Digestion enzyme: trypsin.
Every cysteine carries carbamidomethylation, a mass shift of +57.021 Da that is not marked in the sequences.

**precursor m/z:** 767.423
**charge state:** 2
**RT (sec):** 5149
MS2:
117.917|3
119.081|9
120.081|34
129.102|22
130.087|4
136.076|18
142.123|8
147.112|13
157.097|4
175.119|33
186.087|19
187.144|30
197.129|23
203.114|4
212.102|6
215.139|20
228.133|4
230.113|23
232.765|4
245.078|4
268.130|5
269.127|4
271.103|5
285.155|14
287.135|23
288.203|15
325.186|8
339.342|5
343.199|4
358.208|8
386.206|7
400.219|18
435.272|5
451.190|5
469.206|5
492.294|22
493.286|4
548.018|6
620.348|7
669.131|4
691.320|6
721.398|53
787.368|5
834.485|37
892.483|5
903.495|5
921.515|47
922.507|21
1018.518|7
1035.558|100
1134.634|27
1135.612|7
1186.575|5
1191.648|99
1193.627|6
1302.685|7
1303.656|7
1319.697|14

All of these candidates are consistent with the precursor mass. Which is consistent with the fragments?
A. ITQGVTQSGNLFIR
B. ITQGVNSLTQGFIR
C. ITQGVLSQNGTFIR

ITQGVNSLTQGFIR (B). b and y ion matches: 10 for A, 15 for B and 10 for C.

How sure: very high, 99%
Fragment annotation: 1035.558 = y9; 1191.648 = y11; 721.398 = y6; 921.515 = y8; 834.485 = y7; 120.081 = immonium F; 175.119 = y1; 187.144 = a2; 1134.634 = y10; 230.113 = TQ internal; 287.135 = TQG internal; 197.129 = b2-H2O; 492.294 = y4; 129.102 = GV-CO internal; 215.139 = b2; 186.087 = QG internal; 400.219 = b4; 288.203 = y2; 285.155 = QGV internal; 1319.697 = y12; 325.186 = b3-H2O; 386.206 = TQGV internal; 620.348 = y5; 1018.518 = y9-NH3; 1302.685 = y12-NH3; 212.102 = TQ-H2O internal; 903.495 = y8-H2O; 435.272 = y3; 343.199 = b3; 157.097 = GV internal; 269.127 = TQG-H2O internal